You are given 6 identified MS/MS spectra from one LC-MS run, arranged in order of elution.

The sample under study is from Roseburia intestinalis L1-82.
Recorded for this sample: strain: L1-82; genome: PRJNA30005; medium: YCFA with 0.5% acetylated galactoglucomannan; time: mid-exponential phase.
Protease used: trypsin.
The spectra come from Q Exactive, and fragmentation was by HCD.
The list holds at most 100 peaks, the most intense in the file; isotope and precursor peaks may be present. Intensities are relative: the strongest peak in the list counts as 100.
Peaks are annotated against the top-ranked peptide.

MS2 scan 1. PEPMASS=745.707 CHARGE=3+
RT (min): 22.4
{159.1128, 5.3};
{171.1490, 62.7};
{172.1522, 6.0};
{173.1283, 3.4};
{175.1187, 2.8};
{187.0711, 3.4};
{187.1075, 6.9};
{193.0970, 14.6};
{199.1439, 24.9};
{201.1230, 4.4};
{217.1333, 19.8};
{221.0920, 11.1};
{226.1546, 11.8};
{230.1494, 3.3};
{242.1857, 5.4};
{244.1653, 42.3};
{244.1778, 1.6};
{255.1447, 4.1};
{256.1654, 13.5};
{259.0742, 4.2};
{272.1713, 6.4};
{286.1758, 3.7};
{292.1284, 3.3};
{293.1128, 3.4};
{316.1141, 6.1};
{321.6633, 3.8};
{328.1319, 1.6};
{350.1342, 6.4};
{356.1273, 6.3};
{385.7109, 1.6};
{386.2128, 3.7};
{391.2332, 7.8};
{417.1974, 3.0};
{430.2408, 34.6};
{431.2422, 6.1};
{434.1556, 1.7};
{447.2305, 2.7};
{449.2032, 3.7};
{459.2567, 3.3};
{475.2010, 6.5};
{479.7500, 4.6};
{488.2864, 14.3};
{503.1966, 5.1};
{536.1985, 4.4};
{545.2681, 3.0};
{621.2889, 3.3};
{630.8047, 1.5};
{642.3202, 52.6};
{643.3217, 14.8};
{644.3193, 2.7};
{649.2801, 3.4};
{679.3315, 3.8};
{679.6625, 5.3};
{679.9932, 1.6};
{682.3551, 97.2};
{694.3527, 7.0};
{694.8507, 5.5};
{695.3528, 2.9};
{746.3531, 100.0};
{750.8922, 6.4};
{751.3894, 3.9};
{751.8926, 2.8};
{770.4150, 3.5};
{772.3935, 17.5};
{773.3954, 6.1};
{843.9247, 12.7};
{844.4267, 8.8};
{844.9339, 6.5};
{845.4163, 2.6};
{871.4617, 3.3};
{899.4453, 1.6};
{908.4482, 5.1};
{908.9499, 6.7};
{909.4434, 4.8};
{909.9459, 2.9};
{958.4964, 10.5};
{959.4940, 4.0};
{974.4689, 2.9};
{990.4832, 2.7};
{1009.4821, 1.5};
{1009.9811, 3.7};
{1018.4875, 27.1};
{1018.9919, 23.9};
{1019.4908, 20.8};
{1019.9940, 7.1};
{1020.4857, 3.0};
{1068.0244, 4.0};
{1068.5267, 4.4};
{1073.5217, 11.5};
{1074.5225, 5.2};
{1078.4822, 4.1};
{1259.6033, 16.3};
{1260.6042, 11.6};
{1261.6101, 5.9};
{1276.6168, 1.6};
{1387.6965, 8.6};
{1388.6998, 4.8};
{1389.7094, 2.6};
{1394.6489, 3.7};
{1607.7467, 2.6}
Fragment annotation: y1 +R = 175.1187, y2 +P = 272.1713, y4 +GT = 430.2408, y5 +D = 545.2681, y6 +P = 642.3202, y6++ = 321.6633, y7 +K = 770.4150, y7++ = 385.7109, y8 +T = 871.4617, y9 +S = 958.4964, y9++ = 479.7500, y10 +D = 1073.5217, y11 +W = 1259.6033, y12 +K = 1387.6965, y12++ = 694.3527, y13++ +I = 750.8922, y15++ +GE = 843.9247, y16++ +E = 908.4482, y18++ +GY = 1018.4875, y18+++ = 679.3315, y19++ +V = 1068.0244, b2 +VV = 199.1439, b3 +G = 256.1654, b11 = 1276.6168, y2-NH3 = 255.1447, y16-H2O++ = 899.4453, y18-H2O++ = 1009.4821, y18-NH3++ = 1009.9811, a2 = 171.1490, internal EG = 187.0711, internal GY-CO = 193.0970, internal GY = 221.0920, internal KP = 226.1546, internal TK = 230.1494, internal IK = 242.1857, internal YE = 293.1128, internal EGE = 316.1141, internal GYE = 350.1342, internal VGYE = 449.2032, a2 M+1 = 172.1522, y7++ M+1 = 386.2128, y4 M+1 = 431.2422, y6 M+1 = 643.3217, y6 M+2 = 644.3193, y18+++ M+1 = 679.6625, y18+++ M+2 = 679.9932, y12++ M+1 = 694.8507, y12++ M+2 = 695.3528, y13++ M+1 = 751.3894, y13++ M+2 = 751.8926, y15++ M+1 = 844.4267, y15++ M+2 = 844.9339, y16++ M+1 = 908.9499, y16++ M+2 = 909.4434, y16++ M+3 = 909.9459, y9 M+1 = 959.4940, y18++ M+1 = 1018.9919, y18++ M+2 = 1019.4908, y18++ M+3 = 1019.9940, y19++ M+1 = 1068.5267, y10 M+1 = 1074.5225, y11 M+1 = 1260.6042, y11 M+2 = 1261.6101, y12 M+1 = 1388.6998, y12 M+2 = 1389.7094
First choice: VVGYEGEIKWDSTKPDGTPR via the M+1 peak (confidence 99%)

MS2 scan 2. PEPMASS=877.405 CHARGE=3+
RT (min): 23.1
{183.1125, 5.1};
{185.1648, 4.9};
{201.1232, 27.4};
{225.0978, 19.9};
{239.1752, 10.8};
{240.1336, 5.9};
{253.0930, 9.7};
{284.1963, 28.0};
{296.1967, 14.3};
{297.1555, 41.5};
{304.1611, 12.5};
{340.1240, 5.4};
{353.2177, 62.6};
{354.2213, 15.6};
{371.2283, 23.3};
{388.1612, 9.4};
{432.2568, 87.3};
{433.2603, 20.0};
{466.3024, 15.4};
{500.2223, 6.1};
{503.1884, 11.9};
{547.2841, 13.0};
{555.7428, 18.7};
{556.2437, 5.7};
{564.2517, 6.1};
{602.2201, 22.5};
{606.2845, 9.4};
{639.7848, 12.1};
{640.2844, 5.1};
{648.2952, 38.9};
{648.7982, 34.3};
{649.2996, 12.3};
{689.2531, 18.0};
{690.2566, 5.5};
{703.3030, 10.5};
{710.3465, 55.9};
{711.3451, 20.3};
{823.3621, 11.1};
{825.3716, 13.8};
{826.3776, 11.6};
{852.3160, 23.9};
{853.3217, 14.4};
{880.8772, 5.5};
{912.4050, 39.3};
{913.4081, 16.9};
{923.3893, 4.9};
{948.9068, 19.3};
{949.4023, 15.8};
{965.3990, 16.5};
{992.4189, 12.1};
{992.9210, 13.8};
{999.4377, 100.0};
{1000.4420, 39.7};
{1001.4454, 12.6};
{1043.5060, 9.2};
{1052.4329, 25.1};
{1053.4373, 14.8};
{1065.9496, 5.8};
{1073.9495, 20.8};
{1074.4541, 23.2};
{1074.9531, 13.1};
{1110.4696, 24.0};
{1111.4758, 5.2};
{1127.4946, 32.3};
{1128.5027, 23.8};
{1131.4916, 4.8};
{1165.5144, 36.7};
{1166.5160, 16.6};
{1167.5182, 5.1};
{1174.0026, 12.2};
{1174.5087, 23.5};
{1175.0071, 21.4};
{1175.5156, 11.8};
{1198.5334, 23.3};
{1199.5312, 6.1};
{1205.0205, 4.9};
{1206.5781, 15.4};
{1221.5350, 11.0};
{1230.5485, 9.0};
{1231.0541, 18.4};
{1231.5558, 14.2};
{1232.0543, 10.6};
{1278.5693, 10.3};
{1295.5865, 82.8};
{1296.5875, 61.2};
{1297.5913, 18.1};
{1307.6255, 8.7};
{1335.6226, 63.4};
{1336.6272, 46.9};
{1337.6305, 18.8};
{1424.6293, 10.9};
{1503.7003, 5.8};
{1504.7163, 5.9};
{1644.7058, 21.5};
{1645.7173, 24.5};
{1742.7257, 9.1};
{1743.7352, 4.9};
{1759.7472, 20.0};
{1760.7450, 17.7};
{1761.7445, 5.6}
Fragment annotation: y2 +ER = 304.1611, y3 +K = 432.2568, y4 +D = 547.2841, y5 +Y = 710.3465, y6 +D = 825.3716, y7 +S = 912.4050, y8 +S = 999.4377, y8++ = 500.2223, y9 +Q = 1127.4946, y9++ = 564.2517, y10 +A = 1198.5334, y11 +P = 1295.5865, y11++ = 648.2952, y12 +E = 1424.6293, y14 +GY = 1644.7058, y15 +N[Deamidated] = 1759.7472, y16++ +H = 948.9068, y17++ +S = 992.4189, y18++ +Y = 1073.9495, y20++ +SI = 1174.0026, y21++ +I = 1230.5485, b3 +AVI = 284.1963, b4 +S = 371.2283, b10 = 1043.5060, b11 +Y = 1206.5781, b12 +E = 1335.6226, b14 +PA = 1503.7003, y9-NH3 = 1110.4696, y9-NH3++ = 555.7428, y11-NH3 = 1278.5693, y11-NH3++ = 639.7848, y15-NH3 = 1742.7257, y21-H2O++ = 1221.5350, b4-H2O = 353.2177, b5-H2O = 466.3024, a12 = 1307.6255, internal IS-H2O = 183.1125, internal IS = 201.1232, internal SH = 225.0978, internal HN[Deamidated] = 253.0930, internal PAQ = 297.1555, internal SHN[Deamidated] = 340.1240, internal YSH = 388.1612, internal YSHN[Deamidated] = 503.1884, b4-H2O M+1 = 354.2213, y3 M+1 = 433.2603, y9-NH3++ M+1 = 556.2437, y11-NH3++ M+1 = 640.2844, y11++ M+1 = 648.7982, y11++ M+2 = 649.2996, y5 M+1 = 711.3451, y6 M+1 = 826.3776, y7 M+1 = 913.4081, y16++ M+1 = 949.4023, y17++ M+1 = 992.9210, y8 M+1 = 1000.4420, y8 M+2 = 1001.4454, y18++ M+1 = 1074.4541, y18++ M+2 = 1074.9531, y9-NH3 M+1 = 1111.4758, y9 M+1 = 1128.5027, y20++ M+1 = 1174.5087, y20++ M+2 = 1175.0071, y20++ M+3 = 1175.5156, y10 M+1 = 1199.5312, y21++ M+1 = 1231.0541, y21++ M+2 = 1231.5558, y21++ M+3 = 1232.0543, y11 M+1 = 1296.5875, y11 M+2 = 1297.5913, b12 M+1 = 1336.6272, b12 M+2 = 1337.6305, b14 M+1 = 1504.7163, y14 M+1 = 1645.7173, y15-NH3 M+1 = 1743.7352, y15 M+1 = 1760.7450, y15 M+2 = 1761.7445
First choice: AVISIYSHN[Deamidated]GYEPAQSSDYDKER (confidence 95%)

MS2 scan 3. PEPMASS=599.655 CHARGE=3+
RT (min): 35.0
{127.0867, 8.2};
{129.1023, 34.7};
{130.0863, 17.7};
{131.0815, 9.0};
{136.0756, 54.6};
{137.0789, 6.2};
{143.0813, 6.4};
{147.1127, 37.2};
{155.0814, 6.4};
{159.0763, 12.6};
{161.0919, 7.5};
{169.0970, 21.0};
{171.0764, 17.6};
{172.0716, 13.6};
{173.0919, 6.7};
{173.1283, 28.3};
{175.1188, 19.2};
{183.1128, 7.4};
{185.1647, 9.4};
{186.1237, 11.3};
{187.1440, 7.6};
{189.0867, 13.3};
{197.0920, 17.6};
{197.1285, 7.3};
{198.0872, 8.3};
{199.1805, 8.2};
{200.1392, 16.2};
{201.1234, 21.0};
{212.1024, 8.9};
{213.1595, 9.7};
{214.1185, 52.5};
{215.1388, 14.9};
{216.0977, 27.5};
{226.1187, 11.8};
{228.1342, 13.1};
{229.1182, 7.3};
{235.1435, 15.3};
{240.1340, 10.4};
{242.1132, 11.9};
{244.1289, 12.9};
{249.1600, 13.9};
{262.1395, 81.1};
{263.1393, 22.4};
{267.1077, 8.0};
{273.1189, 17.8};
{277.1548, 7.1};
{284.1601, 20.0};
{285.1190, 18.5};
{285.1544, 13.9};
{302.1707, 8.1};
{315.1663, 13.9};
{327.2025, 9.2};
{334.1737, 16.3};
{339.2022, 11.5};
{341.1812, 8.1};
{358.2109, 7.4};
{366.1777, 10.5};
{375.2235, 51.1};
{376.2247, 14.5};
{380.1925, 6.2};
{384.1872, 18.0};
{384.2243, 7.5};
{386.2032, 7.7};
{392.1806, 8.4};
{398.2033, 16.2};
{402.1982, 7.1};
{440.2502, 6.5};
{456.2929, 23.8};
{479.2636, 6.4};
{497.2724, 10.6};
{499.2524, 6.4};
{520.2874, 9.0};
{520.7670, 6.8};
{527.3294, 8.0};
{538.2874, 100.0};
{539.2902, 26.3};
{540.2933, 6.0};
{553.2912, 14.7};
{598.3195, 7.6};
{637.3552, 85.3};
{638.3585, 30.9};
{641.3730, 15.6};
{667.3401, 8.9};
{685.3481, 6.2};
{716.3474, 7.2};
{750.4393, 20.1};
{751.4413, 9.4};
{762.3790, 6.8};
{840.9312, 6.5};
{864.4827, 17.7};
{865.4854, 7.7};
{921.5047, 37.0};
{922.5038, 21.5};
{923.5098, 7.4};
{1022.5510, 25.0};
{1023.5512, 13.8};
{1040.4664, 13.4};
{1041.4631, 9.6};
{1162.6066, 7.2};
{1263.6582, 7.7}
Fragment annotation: y1 +K = 147.1127, y2 +D = 262.1395, y3 +L = 375.2235, y4 +Y = 538.2874, y5 +V = 637.3552, y6 +I = 750.4393, y7 +N = 864.4827, y8 +G = 921.5047, y9 +T = 1022.5510, b2 +VN = 214.1185, b3 +T = 315.1663, b4 +S = 402.1982, y1-H2O = 129.1023, y1-NH3 = 130.0863, y2-H2O = 244.1289, y11-H2O = 1162.6066, y12-H2O = 1263.6582, b2-NH3 = 197.0920, b4-H2O = 384.1872, b5-H2O = 497.2724, b7-H2O = 685.3481, a2 = 186.1237, internal SA-CO = 131.0815, internal AT-H2O = 155.0814, internal SA = 159.0763, internal TS-CO = 161.0919, internal TS-H2O = 171.0764, internal GN = 172.0716, internal AT = 173.0919, internal SI-CO = 173.1283, internal SI-H2O = 183.1128, internal IV-CO = 185.1647, internal IT-CO = 187.1440, internal TS = 189.0867, internal IT-H2O = 197.1285, internal NT-H2O = 198.0872, internal NI-CO = 200.1392, internal SI = 201.1234, internal IV = 213.1595, internal IT = 215.1388, internal NT = 216.0977, internal NI = 228.1342, internal LD = 229.1182, internal VY-CO = 235.1435, internal YL-CO = 249.1600, internal VY = 263.1393, internal TGN = 273.1189, internal YL = 277.1548, internal TSI-H2O = 284.1601, internal GNI = 285.1544, internal TSI = 302.1707, internal NIV = 327.2025, internal IVY = 376.2247, internal GNIV = 384.2243, internal TGNI = 386.2032, internal YLD = 392.1806, imm. Y = 136.0756, imm. Y M+1 = 137.0789, y4 M+1 = 539.2902, y4 M+2 = 540.2933, y5 M+1 = 638.3585, y6 M+1 = 751.4413, y7 M+1 = 865.4854, y8 M+1 = 922.5038, y8 M+2 = 923.5098, y9 M+1 = 1023.5512
First choice: VNTSITSATGNIVYLDK via the M+1 peak (confidence 99%)

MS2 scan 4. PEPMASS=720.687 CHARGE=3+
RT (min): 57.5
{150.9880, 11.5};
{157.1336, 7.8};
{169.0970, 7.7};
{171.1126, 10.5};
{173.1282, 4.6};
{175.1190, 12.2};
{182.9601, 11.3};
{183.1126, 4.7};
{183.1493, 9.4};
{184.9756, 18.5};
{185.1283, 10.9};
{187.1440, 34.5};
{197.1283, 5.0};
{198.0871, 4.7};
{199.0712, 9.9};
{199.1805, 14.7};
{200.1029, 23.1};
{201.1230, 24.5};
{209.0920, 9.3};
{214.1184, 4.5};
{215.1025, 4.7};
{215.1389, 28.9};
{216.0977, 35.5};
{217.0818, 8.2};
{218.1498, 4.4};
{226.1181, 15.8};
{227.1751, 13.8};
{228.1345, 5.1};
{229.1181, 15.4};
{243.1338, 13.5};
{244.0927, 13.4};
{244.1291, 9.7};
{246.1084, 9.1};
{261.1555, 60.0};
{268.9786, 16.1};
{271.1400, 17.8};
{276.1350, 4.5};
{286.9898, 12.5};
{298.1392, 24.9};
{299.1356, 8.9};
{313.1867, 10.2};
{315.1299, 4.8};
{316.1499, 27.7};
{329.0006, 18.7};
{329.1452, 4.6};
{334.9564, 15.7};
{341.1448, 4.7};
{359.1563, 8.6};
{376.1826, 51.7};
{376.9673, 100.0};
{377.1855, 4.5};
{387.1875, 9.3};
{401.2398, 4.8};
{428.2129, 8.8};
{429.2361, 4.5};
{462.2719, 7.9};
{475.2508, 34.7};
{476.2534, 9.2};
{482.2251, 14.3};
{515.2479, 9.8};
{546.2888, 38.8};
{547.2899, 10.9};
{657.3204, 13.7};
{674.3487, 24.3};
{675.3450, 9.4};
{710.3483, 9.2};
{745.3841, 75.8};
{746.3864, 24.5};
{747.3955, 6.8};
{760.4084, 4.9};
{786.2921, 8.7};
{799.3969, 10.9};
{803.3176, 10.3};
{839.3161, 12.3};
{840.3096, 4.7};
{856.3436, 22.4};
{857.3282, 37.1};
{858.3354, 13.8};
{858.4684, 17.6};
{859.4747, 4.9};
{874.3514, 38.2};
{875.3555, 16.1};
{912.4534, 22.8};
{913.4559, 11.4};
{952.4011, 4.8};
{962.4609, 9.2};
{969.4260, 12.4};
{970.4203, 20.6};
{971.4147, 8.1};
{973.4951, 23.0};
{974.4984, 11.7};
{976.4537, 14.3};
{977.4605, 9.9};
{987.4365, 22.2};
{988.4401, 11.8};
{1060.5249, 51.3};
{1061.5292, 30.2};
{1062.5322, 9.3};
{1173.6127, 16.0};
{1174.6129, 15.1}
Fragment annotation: y2 +NK = 261.1555, y3 +D = 376.1826, y4 +V = 475.2508, y5 +A = 546.2888, y6 +Q = 674.3487, y7 +A = 745.3841, y8 +I = 858.4684, y9 +D = 973.4951, y10 +S = 1060.5249, y11 +L = 1173.6127, b2 +TN = 216.0977, b8 = 803.3176, b9 +A = 874.3514, b10 +I = 987.4365, y2-NH3 = 244.1291, y3-NH3 = 359.1563, y6-NH3 = 657.3204, b2-H2O = 198.0871, b2-NH3 = 199.0712, b3-H2O = 299.1356, b8-NH3 = 786.2921, b9-H2O = 856.3436, b9-NH3 = 857.3282, b10-H2O = 969.4260, b10-NH3 = 970.4203, internal AI-CO = 157.1336, internal AV = 171.1126, internal LS-CO = 173.1282, internal LS-H2O = 183.1126, internal AI = 185.1283, internal IL-CO = 199.1805, internal AQ = 200.1029, internal LS = 201.1230, internal VD = 215.1025, internal IL = 227.1751, internal DI = 229.1181, internal EN = 244.0927, internal AQA = 271.1400, internal LSD-H2O = 298.1392, internal IAQ = 313.1867, internal N[Deamidated]GAA = 315.1299, internal LSD = 316.1499, internal VDN = 329.1452, internal SDIA = 387.1875, internal DIAQ = 428.2129, internal ILSD = 429.2361, y3 M+1 = 377.1855, y4 M+1 = 476.2534, y5 M+1 = 547.2899, y7 M+1 = 746.3864, y7 M+2 = 747.3955, b9-NH3 M+1 = 858.3354, y8 M+1 = 859.4747, b9 M+1 = 875.3555, y9 M+1 = 974.4984, b10 M+1 = 988.4401, y10 M+1 = 1061.5292, y10 M+2 = 1062.5322, y11 M+1 = 1174.6129
First choice: TNTENN[Deamidated]GAAILSDIAQAVDNK (confidence 95%)

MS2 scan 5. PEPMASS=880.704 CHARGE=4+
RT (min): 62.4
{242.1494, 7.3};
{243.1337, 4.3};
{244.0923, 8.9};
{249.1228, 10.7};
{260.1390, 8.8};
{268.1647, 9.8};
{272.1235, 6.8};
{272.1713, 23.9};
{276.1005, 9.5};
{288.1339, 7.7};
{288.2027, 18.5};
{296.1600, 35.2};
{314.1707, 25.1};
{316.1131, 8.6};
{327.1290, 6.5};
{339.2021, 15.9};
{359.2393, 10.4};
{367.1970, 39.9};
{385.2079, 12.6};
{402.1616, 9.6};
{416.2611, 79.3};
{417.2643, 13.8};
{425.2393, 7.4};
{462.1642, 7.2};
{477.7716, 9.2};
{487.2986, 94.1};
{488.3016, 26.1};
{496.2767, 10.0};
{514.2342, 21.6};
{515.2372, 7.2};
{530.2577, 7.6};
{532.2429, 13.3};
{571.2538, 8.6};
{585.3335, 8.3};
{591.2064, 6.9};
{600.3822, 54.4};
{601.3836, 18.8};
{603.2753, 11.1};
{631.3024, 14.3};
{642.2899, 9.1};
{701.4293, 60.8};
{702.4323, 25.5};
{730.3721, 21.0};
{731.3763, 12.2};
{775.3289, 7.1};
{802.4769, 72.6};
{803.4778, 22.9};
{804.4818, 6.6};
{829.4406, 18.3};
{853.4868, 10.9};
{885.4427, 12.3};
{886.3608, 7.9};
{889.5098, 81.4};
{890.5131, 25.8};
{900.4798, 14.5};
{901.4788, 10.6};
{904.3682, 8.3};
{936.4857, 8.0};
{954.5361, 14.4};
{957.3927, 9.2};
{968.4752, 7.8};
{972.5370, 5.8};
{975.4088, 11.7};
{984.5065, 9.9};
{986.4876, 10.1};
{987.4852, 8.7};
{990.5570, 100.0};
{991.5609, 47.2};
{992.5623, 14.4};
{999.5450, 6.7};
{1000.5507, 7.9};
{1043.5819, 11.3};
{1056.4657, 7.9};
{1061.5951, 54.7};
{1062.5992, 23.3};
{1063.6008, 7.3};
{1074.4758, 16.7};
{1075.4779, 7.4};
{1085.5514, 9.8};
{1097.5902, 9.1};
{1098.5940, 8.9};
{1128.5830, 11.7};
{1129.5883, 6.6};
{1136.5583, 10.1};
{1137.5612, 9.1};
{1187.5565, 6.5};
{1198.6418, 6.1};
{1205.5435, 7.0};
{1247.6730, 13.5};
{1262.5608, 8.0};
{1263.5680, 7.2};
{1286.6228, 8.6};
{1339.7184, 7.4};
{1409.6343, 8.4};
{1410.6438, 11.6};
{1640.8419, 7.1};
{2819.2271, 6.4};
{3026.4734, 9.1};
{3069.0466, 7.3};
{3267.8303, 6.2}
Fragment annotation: y2 +LR = 288.2027, y3 +A = 359.2393, y4 +G = 416.2611, y5 +A = 487.2986, y6 +I = 600.3822, y7 +T = 701.4293, y8 +T = 802.4769, y9 +S = 889.5098, y10 +T = 990.5570, y11 +A = 1061.5951, y12 +W = 1247.6730, b3 +EAL = 314.1707, b4 +A = 385.2079, b5 +M[Oxidation] = 532.2429, b8 +GAD = 775.3289, b9 +E = 904.3682, b10 +A = 975.4088, b11 +V = 1074.4758, b12 +L = 1187.5565, b13 +V = 1286.6228, b23++ = 1136.5583, y10-H2O = 972.5370, y11-H2O = 1043.5819, b3-H2O = 296.1600, b4-H2O = 367.1970, b5-H2O = 514.2342, b6-H2O = 571.2538, b7-H2O = 642.2899, b9-H2O = 886.3608, b10-H2O = 957.3927, b11-H2O = 1056.4657, internal IAG = 242.1494, internal GAD = 244.0923, internal TW-CO = 260.1390, internal AM[Oxidation]G = 276.1005, internal TW = 288.1339, internal ADE = 316.1131, y4 M+1 = 417.2643, y5 M+1 = 488.3016, b5-H2O M+1 = 515.2372, y6 M+1 = 601.3836, y7 M+1 = 702.4323, y8 M+1 = 803.4778, y8 M+2 = 804.4818, y9 M+1 = 890.5131, y10 M+1 = 991.5609, y10 M+2 = 992.5623, y11 M+1 = 1062.5992, y11 M+2 = 1063.6008, b11 M+1 = 1075.4779
First choice: EALAM[Oxidation]GADEAVLVTDRVLGGADTWATSTTIAGALR via the M+1 peak (confidence 99%)

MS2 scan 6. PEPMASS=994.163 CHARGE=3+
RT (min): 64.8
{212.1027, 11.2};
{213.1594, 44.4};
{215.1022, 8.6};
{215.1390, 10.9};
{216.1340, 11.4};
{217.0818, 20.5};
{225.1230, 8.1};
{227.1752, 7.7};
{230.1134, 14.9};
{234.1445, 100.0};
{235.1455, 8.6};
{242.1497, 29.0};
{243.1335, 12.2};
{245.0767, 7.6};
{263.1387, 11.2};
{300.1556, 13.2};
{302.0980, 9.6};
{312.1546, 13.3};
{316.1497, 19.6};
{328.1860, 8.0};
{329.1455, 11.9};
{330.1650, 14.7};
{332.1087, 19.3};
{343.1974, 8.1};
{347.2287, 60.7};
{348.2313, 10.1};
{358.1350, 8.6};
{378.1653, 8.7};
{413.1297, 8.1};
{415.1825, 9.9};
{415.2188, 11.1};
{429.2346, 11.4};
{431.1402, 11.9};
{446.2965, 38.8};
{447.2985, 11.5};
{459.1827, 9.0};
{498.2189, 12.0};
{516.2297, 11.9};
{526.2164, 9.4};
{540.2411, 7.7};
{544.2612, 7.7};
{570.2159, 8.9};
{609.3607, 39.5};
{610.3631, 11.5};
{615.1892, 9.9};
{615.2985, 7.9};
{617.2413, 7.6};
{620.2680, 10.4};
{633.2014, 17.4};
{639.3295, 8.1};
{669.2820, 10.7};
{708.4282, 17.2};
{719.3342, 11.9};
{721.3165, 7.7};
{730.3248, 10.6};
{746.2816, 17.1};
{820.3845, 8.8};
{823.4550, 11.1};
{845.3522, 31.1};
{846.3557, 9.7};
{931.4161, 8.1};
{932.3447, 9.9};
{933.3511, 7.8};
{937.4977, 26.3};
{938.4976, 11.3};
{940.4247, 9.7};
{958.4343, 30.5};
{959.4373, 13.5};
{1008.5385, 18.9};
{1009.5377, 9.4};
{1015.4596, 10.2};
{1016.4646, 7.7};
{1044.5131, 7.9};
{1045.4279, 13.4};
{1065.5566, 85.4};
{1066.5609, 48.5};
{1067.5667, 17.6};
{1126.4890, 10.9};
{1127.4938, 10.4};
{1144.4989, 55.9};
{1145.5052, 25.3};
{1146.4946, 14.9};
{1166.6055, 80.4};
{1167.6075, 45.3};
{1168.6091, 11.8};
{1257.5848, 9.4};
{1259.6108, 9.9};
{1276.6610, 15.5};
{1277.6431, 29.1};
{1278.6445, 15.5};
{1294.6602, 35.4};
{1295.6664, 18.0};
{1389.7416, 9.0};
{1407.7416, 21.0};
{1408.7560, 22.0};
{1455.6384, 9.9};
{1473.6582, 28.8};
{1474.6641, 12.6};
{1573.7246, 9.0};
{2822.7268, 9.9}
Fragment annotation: y2 +SK = 234.1445, y3 +I = 347.2287, y4 +V = 446.2965, y5 +Y = 609.3607, y6 +V = 708.4282, y7 +D = 823.4550, y8 +N = 937.4977, y9 +A = 1008.5385, y10 +G = 1065.5566, y11 +T = 1166.6055, y12 +Q = 1294.6602, y13 +L = 1407.7416, b2 +VI = 213.1594, b4 +SD = 415.2188, b5 +E = 544.2612, b7 +GE = 730.3248, b8 +D = 845.3522, b9 +L = 958.4343, b10 +G = 1015.4596, b11 +E = 1144.4989, b12 +L = 1257.5848, b14 +TD = 1473.6582, y2-H2O = 216.1340, y4-NH3++ = 215.1390, y12-H2O = 1276.6610, y12-NH3 = 1277.6431, y13-H2O = 1389.7416, b9-H2O = 940.4247, b11-H2O = 1126.4890, b14-H2O = 1455.6384, internal QT-H2O = 212.1027, internal DV = 215.1022, internal TD = 217.0818, internal EL-H2O = 225.1230, internal QT = 230.1134, internal VY-CO = 235.1455, internal LQ = 242.1497, internal EL = 243.1335, internal DE = 245.0767, internal VY = 263.1387, internal LGE = 300.1556, internal DEG = 302.0980, internal LTD-H2O = 312.1546, internal ISD = 316.1497, internal DVL = 328.1860, internal NDV = 329.1455, internal LTD = 330.1650, internal SDE = 332.1087, internal LQT = 343.1974, internal GAND = 358.1350, internal DVY = 378.1653, internal GEDL = 415.1825, internal LTDV = 429.2346, internal DEGE = 431.1402, y3 M+1 = 348.2313, y4 M+1 = 447.2985, y5 M+1 = 610.3631, b8 M+1 = 846.3557, y8 M+1 = 938.4976, b9 M+1 = 959.4373, y9 M+1 = 1009.5377, b10 M+1 = 1016.4646, y10 M+1 = 1066.5609, y10 M+2 = 1067.5667, b11-H2O M+1 = 1127.4938, b11 M+1 = 1145.5052, y11 M+1 = 1167.6075, y11 M+2 = 1168.6091, y12-NH3 M+1 = 1278.6445, y12 M+1 = 1295.6664, y13 M+1 = 1408.7560, b14 M+1 = 1474.6641
First choice: VISDEGEDLGELTDVLQTGANDVYVISK via the M+1 peak (confidence 99%)